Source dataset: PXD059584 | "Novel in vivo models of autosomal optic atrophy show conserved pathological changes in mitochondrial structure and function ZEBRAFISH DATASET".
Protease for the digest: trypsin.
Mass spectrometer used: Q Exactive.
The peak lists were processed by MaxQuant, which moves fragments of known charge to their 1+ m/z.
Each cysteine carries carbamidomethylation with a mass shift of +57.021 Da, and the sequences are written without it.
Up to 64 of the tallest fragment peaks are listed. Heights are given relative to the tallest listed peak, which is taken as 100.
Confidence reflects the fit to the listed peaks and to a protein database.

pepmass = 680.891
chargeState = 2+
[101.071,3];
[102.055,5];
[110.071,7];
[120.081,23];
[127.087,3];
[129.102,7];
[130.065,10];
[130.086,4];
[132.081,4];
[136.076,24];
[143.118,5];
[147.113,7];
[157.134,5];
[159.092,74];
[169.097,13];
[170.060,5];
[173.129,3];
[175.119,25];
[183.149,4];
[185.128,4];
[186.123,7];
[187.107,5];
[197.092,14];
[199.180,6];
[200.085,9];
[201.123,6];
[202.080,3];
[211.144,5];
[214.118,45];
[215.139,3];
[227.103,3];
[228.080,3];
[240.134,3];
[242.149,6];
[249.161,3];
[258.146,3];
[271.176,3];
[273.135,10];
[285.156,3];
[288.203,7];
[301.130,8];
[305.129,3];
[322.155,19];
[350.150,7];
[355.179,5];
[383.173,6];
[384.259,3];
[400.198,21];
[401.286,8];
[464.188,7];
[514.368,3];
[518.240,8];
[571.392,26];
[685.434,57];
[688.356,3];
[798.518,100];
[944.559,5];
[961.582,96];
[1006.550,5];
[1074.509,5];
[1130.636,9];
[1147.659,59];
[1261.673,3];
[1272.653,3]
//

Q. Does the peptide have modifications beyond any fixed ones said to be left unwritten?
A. No, none to report.

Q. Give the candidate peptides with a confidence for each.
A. VNWYLNGLLIR
Probability correct: 99%
Alternative assignments: none

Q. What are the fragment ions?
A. 136.076: imm. Y, 159.092: imm. W, 175.119: y1, 186.123: a2, 197.092: b2-NH3, 214.118: b2, 271.176: y2-NH3, 273.135: NW-CO internal, 285.156: LNG internal, 288.203: y2, 301.130: NW internal, 322.155: WY-CO internal, 350.150: WY internal, 383.173: b3-NH3, 384.259: y3-NH3, 400.198: b3, 401.286: y3, 514.368: y4, 571.392: y5, 685.434: y6, 798.518: y7, 944.559: y8-NH3, 961.582: y8, 1130.636: y9-NH3, 1147.659: y9

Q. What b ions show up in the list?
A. b2 and b3.